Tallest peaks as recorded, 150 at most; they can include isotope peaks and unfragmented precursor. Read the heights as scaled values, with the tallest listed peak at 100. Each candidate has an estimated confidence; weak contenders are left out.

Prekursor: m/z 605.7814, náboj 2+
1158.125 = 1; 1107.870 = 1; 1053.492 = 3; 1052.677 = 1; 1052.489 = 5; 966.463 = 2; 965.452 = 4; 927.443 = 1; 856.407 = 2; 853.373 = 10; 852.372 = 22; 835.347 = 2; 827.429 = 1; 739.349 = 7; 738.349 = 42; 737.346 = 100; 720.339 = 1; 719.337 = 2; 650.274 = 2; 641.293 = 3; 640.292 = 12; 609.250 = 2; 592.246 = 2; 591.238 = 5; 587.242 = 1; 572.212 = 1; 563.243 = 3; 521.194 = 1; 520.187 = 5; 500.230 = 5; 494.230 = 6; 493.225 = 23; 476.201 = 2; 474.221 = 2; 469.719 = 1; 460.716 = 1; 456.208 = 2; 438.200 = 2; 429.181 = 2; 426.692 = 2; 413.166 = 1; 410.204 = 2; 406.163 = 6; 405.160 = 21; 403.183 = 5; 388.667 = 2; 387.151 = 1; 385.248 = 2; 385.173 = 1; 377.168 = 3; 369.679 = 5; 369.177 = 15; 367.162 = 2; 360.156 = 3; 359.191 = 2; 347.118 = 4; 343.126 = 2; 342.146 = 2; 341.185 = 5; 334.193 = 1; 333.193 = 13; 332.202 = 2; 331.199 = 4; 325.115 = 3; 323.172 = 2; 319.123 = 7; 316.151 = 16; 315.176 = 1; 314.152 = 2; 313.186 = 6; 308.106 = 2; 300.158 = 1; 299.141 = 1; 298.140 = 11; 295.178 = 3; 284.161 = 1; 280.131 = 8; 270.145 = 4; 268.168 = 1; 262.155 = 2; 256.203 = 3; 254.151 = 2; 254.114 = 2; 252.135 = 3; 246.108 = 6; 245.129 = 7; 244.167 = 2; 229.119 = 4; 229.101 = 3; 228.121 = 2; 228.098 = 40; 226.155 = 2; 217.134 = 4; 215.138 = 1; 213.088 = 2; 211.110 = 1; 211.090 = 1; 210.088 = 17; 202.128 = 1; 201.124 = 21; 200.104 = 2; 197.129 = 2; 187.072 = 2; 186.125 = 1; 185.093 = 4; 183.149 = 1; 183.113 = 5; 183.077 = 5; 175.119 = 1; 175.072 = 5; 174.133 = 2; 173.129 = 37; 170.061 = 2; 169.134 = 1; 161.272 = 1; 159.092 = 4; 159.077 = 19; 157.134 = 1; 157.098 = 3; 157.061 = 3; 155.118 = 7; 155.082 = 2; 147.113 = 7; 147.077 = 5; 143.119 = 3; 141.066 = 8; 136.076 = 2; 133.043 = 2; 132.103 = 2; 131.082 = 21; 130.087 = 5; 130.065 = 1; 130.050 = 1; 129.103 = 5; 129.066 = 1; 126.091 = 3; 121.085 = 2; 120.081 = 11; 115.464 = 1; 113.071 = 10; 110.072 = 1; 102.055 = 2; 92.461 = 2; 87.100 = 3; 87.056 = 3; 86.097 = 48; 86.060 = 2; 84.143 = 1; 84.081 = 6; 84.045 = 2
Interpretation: ASSLDPFC[+57.0215]WK (confidence 99%)
Matched intensity: 78%
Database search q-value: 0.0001
Measured neutral mass: 1209.548 Da
Residues the ladder does not order: A1-S2
Annotation: 737.346: y5, 86.097: imm L/I, 738.349: y5+i, 228.098: b3-H2O, 173.129: int. SL-CO, 493.225: y3, 852.372: y6, 201.124: int. SL, 405.160: int. PFC[+57.0215], 131.082: a2, 159.077: b2, 316.151: int. SLD, 369.177: y5^2, 333.193: y2, 640.292: y4, 120.081: imm F, 298.140: int. SLD-H2O, 853.373: y6+i, 141.066: b2-H2O, 147.113: y1, 739.349: y5+2i, 319.123: int. C[+57.0215]W-CO, 245.129: int. PF, 246.108: b3, 406.163: int. PFC[+57.0215]+i, 494.230: y3+i, 84.081: imm K-NH3, 130.087: y1-NH3, 403.183: int. SSLD, 129.103: y1-H2O, 1052.489: y8, 520.187: int. DPFC[+57.0215], 147.077: int. SS-CO, 175.072: int. SS, 591.238: int. PFC[+57.0215]W, 183.113: int. SL-H2O, 369.679: y5^2+i, 341.185: b4-H2O, 229.119: int. LD, 159.092: imm W, 347.118: int. C[+57.0215]W, 217.134: int. PF-CO, 331.199: a4, 185.093: int. DP-CO, 965.452: y7, 229.101: b3-H2O+i, 87.100: imm L/I+i, 641.293: y4+i, 360.156: int. DPF, 1053.492: y8+i, 157.061: int. SS-H2O, 308.106: int. FC[+57.0215], 474.221: b5, 456.208: b5-H2O, 966.463: y7+i, 174.133: int. SL-CO+i, 592.246: int. PFC[+57.0215]W+i, 426.692: y6^2, 332.202: a4+i, 835.347: y6-NH3, 213.088: int. DP, 476.201: y3-NH3, 359.191: b4, 133.043: imm C(cam), 121.085: imm F+i, 334.193: y2+i, 521.194: int. DPFC[+57.0215]+i, 202.128: int. SL+i, 299.141: int. SLD-H2O+i

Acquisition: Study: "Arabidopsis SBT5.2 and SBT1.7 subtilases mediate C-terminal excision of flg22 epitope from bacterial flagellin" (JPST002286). Experimental condition: organism: Arabidopsis thaliana; strain: Columbia; material: submerged culture medium; genotype: wild type; medium: B5 liquid medium with 1% sucrose; extract: Lys-C/trypsin digest. Protease for the digest: trypsin. The fragmentation method was HCD, and the measurements were made on Q Exactive.